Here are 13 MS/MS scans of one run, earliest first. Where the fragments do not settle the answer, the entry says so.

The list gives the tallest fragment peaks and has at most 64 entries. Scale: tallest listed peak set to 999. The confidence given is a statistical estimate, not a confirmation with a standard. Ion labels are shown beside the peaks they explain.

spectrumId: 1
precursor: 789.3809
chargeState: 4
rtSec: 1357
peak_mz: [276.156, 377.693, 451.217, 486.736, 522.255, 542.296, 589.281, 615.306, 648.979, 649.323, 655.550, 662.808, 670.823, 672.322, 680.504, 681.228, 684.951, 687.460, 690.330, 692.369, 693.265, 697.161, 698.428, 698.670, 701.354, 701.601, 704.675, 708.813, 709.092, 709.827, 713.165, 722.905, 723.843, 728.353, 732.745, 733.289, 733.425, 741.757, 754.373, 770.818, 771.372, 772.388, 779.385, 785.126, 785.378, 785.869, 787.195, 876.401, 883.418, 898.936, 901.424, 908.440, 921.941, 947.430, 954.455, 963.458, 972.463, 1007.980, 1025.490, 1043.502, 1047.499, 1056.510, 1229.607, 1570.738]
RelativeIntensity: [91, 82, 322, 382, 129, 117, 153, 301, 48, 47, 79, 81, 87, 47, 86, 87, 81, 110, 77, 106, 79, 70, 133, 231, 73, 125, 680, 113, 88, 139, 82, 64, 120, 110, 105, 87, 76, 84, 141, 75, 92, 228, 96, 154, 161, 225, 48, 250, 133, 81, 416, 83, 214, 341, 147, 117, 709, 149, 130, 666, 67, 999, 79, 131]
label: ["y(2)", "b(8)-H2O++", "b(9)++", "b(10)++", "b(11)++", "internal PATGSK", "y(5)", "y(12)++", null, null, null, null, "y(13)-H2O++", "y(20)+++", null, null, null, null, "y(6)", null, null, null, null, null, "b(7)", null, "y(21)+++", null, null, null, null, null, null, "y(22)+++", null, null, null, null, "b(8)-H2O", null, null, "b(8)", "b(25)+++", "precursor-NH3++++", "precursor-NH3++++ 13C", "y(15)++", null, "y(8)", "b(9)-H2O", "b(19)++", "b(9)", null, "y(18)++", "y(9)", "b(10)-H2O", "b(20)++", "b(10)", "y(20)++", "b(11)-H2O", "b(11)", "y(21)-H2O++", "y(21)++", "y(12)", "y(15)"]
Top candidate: [Delta:H(2)C(2)]-KGEGTTTAEAAPATGSKPDEPGKAGETPSEEK
How sure: 50%

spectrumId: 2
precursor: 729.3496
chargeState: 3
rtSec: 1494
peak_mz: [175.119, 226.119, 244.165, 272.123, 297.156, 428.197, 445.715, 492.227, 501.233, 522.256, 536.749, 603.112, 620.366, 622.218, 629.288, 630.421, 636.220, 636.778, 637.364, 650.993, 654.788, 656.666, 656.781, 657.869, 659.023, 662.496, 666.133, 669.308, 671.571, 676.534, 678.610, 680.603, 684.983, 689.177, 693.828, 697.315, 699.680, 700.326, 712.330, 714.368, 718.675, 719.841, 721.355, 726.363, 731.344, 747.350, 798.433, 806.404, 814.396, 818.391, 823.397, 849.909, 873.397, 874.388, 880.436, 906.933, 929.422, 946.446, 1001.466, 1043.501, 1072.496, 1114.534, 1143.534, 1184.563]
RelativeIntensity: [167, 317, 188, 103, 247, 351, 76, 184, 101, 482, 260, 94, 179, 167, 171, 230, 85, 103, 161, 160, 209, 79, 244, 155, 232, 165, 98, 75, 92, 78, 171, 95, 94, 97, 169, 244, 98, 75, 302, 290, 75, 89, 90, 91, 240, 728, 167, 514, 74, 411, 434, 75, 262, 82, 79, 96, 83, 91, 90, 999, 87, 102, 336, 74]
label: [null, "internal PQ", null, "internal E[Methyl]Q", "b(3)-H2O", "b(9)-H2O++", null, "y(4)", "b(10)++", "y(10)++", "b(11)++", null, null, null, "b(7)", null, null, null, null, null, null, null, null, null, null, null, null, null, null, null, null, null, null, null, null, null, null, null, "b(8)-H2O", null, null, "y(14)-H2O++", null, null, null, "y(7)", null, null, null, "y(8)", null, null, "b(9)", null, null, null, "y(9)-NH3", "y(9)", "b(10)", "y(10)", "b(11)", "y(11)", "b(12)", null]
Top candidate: KGEGDAATE[Methyl]QAAPQAPASSEEK
How sure: 40%

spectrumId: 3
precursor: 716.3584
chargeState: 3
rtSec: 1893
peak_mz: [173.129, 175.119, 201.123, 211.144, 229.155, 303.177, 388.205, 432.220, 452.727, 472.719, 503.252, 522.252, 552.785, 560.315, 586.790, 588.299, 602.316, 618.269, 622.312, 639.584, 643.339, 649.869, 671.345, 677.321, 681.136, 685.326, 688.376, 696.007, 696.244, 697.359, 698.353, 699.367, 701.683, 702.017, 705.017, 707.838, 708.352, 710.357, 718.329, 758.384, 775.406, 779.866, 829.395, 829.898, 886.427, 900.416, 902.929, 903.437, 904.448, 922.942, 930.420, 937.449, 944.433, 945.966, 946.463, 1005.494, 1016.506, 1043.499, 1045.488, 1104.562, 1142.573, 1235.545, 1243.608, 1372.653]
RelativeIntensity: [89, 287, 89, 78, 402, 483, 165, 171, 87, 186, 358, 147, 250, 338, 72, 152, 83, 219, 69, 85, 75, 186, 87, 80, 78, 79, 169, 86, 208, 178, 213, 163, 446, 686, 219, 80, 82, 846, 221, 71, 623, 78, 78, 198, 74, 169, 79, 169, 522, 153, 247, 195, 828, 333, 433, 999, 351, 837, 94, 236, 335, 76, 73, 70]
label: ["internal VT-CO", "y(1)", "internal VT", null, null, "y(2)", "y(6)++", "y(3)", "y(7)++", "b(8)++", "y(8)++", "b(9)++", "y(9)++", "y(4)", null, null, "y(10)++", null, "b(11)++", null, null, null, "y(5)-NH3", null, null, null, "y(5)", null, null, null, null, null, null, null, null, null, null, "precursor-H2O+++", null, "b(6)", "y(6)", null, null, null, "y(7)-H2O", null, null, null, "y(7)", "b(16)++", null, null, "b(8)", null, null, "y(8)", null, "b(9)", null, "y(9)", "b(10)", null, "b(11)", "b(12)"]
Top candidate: [Carbamyl]-TIETRNGEVVTESQKEQR
How sure: 80%

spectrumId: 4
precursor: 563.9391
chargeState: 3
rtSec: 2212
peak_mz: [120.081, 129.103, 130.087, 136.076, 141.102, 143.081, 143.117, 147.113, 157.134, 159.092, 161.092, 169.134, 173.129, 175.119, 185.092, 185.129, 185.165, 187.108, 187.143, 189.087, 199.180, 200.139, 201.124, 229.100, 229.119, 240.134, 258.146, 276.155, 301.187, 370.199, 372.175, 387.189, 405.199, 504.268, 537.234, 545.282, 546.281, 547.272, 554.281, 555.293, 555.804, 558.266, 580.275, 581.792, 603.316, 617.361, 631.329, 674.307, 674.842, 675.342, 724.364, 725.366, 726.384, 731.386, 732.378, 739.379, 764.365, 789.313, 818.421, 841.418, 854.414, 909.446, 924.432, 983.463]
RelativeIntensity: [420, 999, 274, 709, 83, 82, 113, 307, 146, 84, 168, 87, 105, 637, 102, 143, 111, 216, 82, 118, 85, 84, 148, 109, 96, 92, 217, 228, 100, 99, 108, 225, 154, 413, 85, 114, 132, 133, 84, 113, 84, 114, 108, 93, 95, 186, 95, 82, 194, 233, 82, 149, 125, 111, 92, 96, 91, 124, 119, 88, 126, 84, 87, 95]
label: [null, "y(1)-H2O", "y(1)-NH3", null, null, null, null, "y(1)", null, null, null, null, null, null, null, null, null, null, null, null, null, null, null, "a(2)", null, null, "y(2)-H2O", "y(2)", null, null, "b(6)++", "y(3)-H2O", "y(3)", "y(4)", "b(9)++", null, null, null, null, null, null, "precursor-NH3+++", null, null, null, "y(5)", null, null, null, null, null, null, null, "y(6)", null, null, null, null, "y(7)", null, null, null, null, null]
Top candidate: C[Pyro-carbamidomethyl]LKKDDESNLVEEK
How sure: 65%

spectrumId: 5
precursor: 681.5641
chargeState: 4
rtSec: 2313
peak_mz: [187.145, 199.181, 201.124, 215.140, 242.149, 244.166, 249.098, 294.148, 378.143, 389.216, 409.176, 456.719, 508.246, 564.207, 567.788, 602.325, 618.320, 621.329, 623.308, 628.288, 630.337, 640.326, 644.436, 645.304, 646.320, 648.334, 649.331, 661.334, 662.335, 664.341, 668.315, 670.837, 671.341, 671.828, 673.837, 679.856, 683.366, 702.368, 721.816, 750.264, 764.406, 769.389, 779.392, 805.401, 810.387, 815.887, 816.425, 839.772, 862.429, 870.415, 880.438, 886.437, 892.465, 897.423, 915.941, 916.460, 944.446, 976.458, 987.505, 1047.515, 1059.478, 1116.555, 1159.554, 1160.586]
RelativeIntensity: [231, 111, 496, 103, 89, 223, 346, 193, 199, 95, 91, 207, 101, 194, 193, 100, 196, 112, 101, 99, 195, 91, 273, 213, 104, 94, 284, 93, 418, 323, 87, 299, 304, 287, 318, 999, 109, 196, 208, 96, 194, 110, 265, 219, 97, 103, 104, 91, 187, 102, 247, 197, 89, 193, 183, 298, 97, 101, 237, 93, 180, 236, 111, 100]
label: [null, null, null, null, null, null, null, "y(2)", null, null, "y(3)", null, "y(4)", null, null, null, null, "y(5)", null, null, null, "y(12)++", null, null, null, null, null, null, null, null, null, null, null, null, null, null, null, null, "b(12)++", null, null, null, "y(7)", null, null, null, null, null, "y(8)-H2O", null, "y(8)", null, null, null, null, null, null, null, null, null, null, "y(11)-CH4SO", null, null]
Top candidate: AKHTQENC[Carbamidomethyl]ETWGVNGETGTLVDM[Oxidation]K isolated at M+2
How sure: 75%
Not ruled out: AKHTQENC[Carbamidomethyl]ETWGVN[Deamidated]GETGTLVDM[Oxidation]K isolated at M+1 (10%)
A deamidated peptide is hard to tell from a heavier isotope of the unmodified one.

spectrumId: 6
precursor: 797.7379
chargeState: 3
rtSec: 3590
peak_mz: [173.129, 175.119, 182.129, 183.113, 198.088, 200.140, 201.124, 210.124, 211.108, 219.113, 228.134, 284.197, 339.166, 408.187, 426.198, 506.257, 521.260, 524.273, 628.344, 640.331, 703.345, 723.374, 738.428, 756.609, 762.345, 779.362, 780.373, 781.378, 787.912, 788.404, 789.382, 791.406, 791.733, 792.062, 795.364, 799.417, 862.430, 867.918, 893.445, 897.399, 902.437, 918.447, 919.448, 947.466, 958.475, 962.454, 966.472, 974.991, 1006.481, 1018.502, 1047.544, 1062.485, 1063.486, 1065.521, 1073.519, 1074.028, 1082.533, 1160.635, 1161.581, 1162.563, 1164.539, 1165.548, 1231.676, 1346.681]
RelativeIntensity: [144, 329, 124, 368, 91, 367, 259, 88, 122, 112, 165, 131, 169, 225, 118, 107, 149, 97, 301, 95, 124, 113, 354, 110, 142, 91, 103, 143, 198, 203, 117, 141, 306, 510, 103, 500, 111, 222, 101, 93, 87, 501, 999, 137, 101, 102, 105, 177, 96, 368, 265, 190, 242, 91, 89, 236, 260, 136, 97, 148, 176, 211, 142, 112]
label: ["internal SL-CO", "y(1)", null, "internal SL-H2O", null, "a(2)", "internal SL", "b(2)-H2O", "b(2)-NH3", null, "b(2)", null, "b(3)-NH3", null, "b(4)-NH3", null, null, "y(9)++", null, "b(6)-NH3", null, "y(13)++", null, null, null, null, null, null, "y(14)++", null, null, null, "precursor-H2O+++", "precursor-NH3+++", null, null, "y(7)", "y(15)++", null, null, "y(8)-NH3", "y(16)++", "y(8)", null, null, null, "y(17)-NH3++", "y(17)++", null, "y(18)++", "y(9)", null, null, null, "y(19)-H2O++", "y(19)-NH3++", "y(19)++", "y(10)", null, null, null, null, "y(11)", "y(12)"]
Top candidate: QVQSLTC[Carbamidomethyl]EVDALKGTNE[Methyl]SLER
How sure: 45%
Not ruled out: QVQSLTC[Carbamidomethyl]EVDALKGTNESLE[Methyl]R (45%)
Too few site-determining ions to place the modification firmly.

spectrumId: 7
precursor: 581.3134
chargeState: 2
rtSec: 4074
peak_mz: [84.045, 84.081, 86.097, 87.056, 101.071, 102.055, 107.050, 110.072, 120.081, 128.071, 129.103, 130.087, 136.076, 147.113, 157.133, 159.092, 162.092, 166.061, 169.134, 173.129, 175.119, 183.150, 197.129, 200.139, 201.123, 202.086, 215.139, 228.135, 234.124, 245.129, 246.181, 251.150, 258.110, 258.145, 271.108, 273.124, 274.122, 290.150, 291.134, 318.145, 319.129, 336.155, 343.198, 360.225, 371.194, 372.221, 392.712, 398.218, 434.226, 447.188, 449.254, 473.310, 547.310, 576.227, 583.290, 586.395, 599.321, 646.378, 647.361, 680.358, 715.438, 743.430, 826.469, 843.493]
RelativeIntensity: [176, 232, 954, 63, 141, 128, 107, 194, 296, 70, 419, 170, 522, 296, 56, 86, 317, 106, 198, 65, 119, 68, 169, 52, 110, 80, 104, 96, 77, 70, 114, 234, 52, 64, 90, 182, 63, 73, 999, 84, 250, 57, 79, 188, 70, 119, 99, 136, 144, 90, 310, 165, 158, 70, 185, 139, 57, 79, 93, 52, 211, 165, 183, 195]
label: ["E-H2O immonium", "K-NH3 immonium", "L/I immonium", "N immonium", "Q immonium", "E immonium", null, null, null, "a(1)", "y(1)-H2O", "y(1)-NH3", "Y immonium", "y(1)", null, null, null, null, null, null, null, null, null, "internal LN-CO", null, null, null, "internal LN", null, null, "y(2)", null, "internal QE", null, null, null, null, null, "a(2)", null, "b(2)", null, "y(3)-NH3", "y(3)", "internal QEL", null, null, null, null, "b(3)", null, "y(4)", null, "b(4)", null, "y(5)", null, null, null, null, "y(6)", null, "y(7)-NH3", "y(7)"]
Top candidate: [Delta:H(2)C(2)]-EYQELLNVK
How sure: 90%

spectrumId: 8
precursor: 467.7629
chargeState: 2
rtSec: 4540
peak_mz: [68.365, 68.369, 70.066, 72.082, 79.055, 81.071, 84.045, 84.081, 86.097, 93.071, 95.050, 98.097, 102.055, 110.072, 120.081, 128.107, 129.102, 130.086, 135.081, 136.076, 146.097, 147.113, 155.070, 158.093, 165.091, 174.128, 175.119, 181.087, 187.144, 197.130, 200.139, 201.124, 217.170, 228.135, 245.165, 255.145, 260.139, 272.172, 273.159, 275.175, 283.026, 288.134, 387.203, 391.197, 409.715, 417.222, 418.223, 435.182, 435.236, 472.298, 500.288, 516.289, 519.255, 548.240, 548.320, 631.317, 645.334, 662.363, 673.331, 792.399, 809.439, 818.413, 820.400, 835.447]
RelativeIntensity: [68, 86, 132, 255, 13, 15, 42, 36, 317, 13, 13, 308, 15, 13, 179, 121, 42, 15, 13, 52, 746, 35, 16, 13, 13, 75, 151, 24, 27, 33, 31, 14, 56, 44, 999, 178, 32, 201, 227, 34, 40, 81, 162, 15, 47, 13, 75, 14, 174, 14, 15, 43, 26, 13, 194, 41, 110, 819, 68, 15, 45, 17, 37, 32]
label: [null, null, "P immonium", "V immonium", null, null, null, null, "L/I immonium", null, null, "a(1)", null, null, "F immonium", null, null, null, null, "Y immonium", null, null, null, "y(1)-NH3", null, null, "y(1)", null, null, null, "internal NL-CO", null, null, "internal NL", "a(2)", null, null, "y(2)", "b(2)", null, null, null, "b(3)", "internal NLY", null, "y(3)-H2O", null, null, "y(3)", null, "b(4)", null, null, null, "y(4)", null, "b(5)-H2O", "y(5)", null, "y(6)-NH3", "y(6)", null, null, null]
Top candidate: [Delta:H(2)C(2)]-VFNLYPR
How sure: 85%

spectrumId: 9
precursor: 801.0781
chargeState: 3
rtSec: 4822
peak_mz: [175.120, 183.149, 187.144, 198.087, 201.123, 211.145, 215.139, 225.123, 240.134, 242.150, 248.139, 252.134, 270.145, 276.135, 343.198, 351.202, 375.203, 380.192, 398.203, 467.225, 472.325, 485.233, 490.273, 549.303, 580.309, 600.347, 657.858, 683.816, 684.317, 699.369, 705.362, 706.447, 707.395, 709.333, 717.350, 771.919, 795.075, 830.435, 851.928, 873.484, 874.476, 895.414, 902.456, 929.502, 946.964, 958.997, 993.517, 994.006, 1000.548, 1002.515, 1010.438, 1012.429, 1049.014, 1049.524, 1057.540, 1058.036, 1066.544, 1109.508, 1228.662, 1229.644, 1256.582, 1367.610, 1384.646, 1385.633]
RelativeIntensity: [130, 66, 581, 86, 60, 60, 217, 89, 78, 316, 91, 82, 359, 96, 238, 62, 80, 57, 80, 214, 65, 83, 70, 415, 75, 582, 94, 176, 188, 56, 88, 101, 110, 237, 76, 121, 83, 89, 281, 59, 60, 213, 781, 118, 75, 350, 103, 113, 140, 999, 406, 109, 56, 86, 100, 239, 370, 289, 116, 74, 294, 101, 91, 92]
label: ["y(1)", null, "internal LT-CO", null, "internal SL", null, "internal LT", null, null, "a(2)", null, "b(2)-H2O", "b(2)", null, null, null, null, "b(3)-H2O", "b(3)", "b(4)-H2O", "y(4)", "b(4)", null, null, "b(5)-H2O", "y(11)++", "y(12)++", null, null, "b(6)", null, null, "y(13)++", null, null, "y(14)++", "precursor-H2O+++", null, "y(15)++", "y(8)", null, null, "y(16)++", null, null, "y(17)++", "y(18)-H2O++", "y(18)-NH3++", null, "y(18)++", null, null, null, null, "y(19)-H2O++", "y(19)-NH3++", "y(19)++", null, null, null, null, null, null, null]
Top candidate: [Formyl]-QIQSLTC[Carbamidomethyl]EVDGLRGTNEALLR
How sure: 85%

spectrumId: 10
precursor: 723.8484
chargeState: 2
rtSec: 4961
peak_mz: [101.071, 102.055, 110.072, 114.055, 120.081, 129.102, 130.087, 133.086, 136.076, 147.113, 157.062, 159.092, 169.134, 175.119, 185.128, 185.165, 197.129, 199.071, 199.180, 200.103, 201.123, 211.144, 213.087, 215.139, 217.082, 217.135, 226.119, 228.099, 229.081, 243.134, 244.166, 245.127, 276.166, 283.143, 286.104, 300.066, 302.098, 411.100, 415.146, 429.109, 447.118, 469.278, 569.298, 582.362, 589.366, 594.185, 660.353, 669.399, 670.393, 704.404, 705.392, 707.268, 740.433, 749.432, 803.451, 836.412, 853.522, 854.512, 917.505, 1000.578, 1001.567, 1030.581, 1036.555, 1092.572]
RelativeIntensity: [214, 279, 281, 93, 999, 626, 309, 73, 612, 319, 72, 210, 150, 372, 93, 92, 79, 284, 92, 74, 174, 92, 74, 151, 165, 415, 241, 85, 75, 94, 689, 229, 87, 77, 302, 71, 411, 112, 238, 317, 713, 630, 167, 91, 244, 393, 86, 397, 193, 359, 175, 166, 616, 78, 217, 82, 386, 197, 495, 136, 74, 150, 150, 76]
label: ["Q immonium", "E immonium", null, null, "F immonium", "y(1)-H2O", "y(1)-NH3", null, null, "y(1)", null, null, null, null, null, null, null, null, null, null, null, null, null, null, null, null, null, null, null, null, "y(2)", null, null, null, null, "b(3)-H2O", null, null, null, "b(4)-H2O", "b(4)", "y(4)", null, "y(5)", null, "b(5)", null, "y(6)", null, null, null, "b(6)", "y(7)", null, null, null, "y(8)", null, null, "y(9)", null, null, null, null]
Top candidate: C[Pyro-carbamidomethyl]SSEFLASLPQPK
How sure: 70%

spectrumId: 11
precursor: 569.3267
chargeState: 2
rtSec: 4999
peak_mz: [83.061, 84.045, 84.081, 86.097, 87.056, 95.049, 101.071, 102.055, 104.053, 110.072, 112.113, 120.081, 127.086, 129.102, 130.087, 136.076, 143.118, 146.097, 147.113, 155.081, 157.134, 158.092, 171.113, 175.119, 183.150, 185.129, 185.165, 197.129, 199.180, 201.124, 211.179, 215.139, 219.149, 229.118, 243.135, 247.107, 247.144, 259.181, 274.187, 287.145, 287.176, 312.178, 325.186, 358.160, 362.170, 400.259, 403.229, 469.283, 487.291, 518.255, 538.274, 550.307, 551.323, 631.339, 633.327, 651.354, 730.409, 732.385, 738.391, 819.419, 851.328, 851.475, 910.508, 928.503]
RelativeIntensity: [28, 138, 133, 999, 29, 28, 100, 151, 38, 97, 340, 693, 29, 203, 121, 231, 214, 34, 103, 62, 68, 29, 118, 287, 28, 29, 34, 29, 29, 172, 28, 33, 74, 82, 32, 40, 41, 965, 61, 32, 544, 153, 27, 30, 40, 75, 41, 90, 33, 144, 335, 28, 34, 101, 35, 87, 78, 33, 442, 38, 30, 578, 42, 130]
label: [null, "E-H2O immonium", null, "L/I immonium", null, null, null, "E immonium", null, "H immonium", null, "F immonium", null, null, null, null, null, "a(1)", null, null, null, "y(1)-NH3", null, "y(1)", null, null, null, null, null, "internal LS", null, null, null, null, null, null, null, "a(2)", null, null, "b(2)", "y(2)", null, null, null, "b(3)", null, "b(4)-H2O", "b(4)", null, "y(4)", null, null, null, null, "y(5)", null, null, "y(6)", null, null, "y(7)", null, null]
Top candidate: [Delta:H(2)C(2)]-FLLSLPEHR
How sure: 75%

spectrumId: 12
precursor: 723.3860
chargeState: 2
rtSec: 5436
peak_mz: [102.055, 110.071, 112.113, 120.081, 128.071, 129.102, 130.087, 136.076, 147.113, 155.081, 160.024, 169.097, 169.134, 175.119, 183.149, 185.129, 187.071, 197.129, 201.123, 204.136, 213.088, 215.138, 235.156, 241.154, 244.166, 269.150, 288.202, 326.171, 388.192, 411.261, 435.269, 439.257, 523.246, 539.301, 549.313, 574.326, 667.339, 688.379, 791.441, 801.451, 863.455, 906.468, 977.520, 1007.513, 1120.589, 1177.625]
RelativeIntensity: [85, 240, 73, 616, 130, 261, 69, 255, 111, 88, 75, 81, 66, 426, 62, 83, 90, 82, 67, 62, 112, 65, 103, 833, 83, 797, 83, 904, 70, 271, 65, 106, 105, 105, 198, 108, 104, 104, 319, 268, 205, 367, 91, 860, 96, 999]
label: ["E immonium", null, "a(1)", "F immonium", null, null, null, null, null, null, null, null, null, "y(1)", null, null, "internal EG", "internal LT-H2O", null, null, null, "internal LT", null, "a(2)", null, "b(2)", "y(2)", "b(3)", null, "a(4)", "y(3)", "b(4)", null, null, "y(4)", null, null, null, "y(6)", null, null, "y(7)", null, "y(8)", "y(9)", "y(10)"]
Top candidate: [Delta:H(2)C(2)]-LEGLTDEINFLR
How sure: 80%

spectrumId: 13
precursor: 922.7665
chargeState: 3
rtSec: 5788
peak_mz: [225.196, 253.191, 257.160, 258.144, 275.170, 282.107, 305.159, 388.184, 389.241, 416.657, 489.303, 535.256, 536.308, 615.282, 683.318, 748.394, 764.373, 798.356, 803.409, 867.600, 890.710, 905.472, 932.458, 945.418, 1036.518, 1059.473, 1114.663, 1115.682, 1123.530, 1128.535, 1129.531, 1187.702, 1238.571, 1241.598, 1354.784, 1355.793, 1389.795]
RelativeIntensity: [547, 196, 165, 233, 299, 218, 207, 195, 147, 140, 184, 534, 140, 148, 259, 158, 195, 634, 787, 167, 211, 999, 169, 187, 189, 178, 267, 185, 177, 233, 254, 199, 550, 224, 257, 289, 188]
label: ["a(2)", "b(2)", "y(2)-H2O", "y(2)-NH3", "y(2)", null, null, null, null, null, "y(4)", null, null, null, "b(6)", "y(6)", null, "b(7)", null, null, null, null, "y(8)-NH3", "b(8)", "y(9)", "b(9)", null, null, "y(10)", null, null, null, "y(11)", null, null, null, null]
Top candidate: [Delta:H(2)C(2)]-LLEDGEDFNLGDALDSSNSMQTIQK
How sure: 40%

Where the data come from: Species in the dataset: Homo sapiens and Mus musculus. Conditions of this sample: strain: hiPSC-derived induced neurons; material: induced neurons; time: 3 weeks; extract: postsynaptic density fraction. Digestion protease: trypsin. Instrument = Q Exactive; fragmentation = HCD.